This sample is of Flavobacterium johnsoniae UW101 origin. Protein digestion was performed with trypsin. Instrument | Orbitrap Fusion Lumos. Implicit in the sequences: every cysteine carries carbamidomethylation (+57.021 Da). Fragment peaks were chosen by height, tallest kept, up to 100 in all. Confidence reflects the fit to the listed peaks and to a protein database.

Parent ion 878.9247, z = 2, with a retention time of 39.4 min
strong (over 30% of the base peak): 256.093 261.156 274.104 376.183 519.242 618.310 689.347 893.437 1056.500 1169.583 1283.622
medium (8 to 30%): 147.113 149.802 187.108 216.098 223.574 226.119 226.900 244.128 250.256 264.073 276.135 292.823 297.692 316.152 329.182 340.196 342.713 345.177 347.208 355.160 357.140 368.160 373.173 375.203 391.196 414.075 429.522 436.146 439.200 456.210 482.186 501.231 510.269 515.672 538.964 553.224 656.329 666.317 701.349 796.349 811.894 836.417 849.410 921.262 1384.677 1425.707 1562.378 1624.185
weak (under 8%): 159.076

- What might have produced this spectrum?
  ASDVTNLYGFAVE(me)DNK
Estimated confidence: 90%

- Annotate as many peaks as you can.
  * 147.113 = y_1
* 159.076 = b_2
* 216.098 = TN internal
* 244.128 = y_2-NH3
* 256.093 = b_3-H2O
* 261.156 = y_2
* 274.104 = b_3
* 276.135 = GFA internal
* 316.152 = DVT internal
* 329.182 = TNL internal
* 345.177 = a_4
* 355.160 = b_4-H2O
* 368.160 = YGF internal
* 373.173 = b_4
* 375.203 = GFAV internal
* 376.183 = y_3
* 391.196 = NLY internal
* 439.200 = YGFA internal
* 456.210 = b_5-H2O
* 501.231 = y_4-H2O
* 519.242 = y_4
* 618.310 = y_5
* 689.347 = y_6
* 701.349 = b_7
* 836.417 = y_7
* 893.437 = y_8
* 1056.500 = y_9
* 1169.583 = y_10
* 1283.622 = y_11
* 1384.677 = y_12

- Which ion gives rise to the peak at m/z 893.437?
  The signal at m/z 893.437 corresponds to y_8, namely the last 8 residues (GFAVEDNK), charge 1+.

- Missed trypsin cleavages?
  Zero.

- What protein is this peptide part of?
  Hypothetical lipoprotein (Fjoh_0092, A5FNU6), residues 299 to 314.

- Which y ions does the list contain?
  y1, y2, y3, y4, y5, y6, y7, y8, y9, y10, y11 and y12.